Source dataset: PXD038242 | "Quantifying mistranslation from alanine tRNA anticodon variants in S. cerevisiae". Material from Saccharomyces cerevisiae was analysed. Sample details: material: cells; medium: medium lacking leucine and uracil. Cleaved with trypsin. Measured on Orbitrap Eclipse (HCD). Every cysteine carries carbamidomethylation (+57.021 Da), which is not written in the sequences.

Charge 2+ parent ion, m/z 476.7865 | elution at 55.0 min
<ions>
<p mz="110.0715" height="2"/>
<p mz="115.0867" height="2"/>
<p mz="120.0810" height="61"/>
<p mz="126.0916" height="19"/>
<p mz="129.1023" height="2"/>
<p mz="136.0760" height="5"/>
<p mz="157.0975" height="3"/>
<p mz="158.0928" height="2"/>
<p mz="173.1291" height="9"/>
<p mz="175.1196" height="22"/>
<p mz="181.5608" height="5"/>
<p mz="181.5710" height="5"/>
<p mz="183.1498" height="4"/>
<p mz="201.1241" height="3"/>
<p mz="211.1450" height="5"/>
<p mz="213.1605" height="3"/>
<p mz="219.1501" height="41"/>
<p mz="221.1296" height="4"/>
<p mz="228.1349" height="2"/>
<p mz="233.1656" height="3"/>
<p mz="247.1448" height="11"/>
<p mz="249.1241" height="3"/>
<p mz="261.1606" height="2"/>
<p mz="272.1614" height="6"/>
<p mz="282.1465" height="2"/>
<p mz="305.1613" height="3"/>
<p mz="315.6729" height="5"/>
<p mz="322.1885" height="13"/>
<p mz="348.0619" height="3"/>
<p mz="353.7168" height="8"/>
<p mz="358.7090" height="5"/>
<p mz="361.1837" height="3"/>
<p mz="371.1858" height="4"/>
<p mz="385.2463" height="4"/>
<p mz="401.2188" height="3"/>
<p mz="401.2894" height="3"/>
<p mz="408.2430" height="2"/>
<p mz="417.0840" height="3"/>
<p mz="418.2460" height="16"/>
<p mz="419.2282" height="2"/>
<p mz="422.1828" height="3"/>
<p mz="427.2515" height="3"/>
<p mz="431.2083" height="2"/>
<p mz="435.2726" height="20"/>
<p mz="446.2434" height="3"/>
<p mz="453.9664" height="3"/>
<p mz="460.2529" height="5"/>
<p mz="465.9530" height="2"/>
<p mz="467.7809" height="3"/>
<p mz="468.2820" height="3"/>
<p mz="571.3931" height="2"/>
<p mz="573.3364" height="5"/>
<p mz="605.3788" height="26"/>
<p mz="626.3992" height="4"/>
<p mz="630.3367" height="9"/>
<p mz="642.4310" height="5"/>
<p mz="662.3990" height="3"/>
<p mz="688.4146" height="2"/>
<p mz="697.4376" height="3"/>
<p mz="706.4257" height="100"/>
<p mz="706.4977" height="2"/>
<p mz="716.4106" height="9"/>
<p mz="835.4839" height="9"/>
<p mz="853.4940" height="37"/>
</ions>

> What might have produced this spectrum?
VFTK(+42.01)IFR (confident, 99%)

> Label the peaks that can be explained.
- y1, 175.1196
- y2, 322.1885
- y3, 435.2726
- y4, 605.3788
- y5, 706.4257
- y5++, 353.7168
- y6, 853.4940
- y6++, 427.2515
- b2, 247.1448
- y1-NH3, 158.0928
- y2-NH3, 305.1613
- y3-NH3, 418.2460
- y5-H2O, 688.4146
- y6-H2O, 835.4839
- a2, 219.1501
- prec-H2O++, 467.7809
- internal FT-CO, 221.1296
- internal IF-CO, 233.1656
- internal FT, 249.1241
- internal IF, 261.1606
- internal TK(+42.01), 272.1614
- internal TK(+42.01)I, 385.2463
- internal FTK(+42.01)-H2O, 401.2188
- internal FTK(+42.01), 419.2282
- immonium F, 120.0810
- immonium K(ac)-NH3, 126.0916
- prec-H2O++ 13C, 468.2820

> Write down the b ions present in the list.
b2.

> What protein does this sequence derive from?
GTPase-activating protein GYP6 (GYP6, P32806), residues 246 to 252.

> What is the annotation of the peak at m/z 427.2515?
The ion observed at m/z 427.2515 is y6++. It represents the last 6 residues (FTKIFR), charge 2+.